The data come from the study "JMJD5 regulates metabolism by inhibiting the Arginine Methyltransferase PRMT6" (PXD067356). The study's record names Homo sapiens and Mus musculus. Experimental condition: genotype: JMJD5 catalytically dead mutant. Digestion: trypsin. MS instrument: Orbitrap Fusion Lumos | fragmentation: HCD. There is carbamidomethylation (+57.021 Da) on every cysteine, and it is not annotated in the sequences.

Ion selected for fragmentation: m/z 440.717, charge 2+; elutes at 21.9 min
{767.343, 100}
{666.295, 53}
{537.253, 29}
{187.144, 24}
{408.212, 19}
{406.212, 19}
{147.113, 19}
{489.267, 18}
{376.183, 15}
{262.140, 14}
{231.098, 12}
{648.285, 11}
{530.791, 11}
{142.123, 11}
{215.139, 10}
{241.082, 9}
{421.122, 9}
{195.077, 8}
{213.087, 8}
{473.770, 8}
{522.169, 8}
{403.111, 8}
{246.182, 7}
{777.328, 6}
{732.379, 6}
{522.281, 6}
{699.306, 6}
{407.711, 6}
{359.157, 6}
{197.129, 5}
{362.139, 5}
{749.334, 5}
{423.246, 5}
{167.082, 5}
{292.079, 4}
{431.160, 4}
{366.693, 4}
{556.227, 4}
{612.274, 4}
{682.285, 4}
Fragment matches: 767.343 [y6] | 666.295 [y5] | 537.253 [y4] | 187.144 [a2] | 406.212 [y3] | 147.113 [y1] | 231.098 [internal TE] | 648.285 [y5-18] | 215.139 [b2] | 421.122 [internal EMC] | 213.087 [internal TE-18] | 522.169 [internal TEMC] | 403.111 [internal EMC-18] | 246.182 [y2] | 197.129 [b2-18] | 362.139 [internal TEM] | 749.334 [y6-18] | 292.079 [internal MC]
Top candidate: ITEMCVK
Confidence: 0.99
Theoretical neutral mass: 879.4194 Da
Bonds covered: 6 of 6
Neutral mass: 879.419 Da
Order not fixed by the main ion series: none